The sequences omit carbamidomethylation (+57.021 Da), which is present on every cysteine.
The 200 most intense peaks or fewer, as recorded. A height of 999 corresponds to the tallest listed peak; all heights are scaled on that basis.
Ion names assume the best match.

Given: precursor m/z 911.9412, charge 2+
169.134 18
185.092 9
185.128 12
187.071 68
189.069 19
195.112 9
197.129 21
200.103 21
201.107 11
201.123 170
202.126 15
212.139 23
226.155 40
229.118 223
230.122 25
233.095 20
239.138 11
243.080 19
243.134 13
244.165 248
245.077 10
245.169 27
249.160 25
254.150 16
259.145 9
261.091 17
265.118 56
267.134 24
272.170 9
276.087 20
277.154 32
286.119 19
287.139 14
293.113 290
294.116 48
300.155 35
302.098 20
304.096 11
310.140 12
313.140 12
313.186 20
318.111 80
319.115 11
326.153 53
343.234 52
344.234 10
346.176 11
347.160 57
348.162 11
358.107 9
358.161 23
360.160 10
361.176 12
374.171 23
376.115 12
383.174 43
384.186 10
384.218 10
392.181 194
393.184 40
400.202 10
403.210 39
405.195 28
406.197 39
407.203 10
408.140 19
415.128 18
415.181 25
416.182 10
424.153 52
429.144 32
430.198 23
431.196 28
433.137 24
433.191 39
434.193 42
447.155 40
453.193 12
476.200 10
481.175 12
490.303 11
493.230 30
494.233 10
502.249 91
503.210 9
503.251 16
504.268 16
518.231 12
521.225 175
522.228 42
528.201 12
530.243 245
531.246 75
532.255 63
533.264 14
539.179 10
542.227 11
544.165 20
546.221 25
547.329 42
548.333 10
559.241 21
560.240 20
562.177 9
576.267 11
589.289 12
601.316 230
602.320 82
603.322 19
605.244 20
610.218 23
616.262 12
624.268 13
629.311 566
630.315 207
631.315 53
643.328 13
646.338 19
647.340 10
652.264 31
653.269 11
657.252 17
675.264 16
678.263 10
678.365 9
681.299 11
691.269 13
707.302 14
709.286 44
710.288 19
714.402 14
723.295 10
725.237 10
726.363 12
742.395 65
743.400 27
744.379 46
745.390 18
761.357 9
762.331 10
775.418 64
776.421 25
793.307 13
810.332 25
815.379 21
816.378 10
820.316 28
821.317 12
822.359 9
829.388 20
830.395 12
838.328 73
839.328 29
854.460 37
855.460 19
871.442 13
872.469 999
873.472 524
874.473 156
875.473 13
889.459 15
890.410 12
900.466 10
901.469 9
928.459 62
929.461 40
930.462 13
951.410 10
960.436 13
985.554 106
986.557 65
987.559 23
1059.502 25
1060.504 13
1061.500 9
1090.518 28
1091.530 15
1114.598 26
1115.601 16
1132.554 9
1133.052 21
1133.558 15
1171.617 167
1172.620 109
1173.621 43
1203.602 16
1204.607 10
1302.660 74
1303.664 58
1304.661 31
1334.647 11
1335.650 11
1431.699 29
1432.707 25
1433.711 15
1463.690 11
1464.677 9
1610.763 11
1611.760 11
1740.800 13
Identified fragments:
y2: 244.165
y3: 343.234
y4: 490.303
y5: 547.329
y6: 678.365
y7: 775.418
y8: 872.469
y9: 985.554
y10: 1114.598
y11: 1171.617
y12: 1302.660
y13: 1431.699
b2: 229.118
b3: 392.181
b4: 521.225
b5: 652.264
b6: 709.286
b7: 838.328
b8: 951.410
y2-H2O: 226.155
b3-H2O: 374.171
b4-H2O: 503.210
b6-H2O: 691.269
b7-H2O: 820.316
a2: 201.123
a4: 493.230
a5: 624.268
a7: 810.332
internal-VP-CO: 169.134
internal-GE: 187.071
internal-MG: 189.069
internal-PP: 195.112
internal-VP: 197.129
internal-EM-CO: 233.095
internal-EM-H2O: 243.080
internal-EI: 243.134
internal-LY-CO: 249.160
internal-EM: 261.091
internal-YE-CO: 265.118
internal-LY: 277.154
internal-YE: 293.113
internal-GEI: 300.155
internal-EMG: 318.111
internal-PPM: 326.153
internal-PPMG: 383.174
internal-LYE: 406.197
internal-YEM: 424.153
internal-MGEI: 431.196
internal-PMGF: 433.191
internal-EMGE: 447.155
internal-YEMG: 481.175
internal-PPMGF: 530.243
internal-PMGFV: 532.255
internal-PPMGFV: 629.311
a2 13C: 202.126
b2 13C: 230.122
y2 13C: 245.169
internal-YE 13C: 294.116
internal-EMG 13C: 319.115
y3 13C: 344.234
b3 13C: 393.184
internal-LYE 13C: 407.203
a4 13C: 494.233
b4 13C: 522.228
internal-PPMGF 13C: 531.246
y5 13C: 548.333
internal-PPMGFV 13C: 630.315
internal-PPMGFV 13C2: 631.315
b5 13C: 653.269
b6 13C: 710.288
y7 13C: 776.421
b7-H2O 13C: 821.317
b7 13C: 839.328
y8 13C: 873.472
y8 13C2: 874.473
y8 13C3: 875.473
y9 13C: 986.557
y9 13C2: 987.559
y10 13C: 1115.601
y11 13C: 1172.620
y11 13C2: 1173.621
y12 13C: 1303.664
y12 13C2: 1304.661
y13 13C: 1432.707
y13 13C2: 1433.711
Rank 1: DLYEMGEIPPMGFVPK (very high, 99%)
Modified residues: none; Calculated mass: 1821.8681 Da; Precursor error: -0.2 ppm; Explained intensity: 74%; Cleavages seen: 13 of 15; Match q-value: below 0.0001; Source protein: Crotonyl-CoA reductase (ccrA, Q5LXF6); Position in protein: 18-33; Organism: Ruegeria pomeroyi; Observed mass: 1821.868 Da; Order taken from the database: D1-L2, P15-K16

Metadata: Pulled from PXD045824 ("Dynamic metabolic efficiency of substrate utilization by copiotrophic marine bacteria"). Species in the dataset: Alteromonas macleodii and Ruegeria pomeroyi DSS-3. Sample conditions: strain: DSS-3; material: cells; medium: acetate. Digest: trypsin. Spectrometer: Orbitrap Fusion.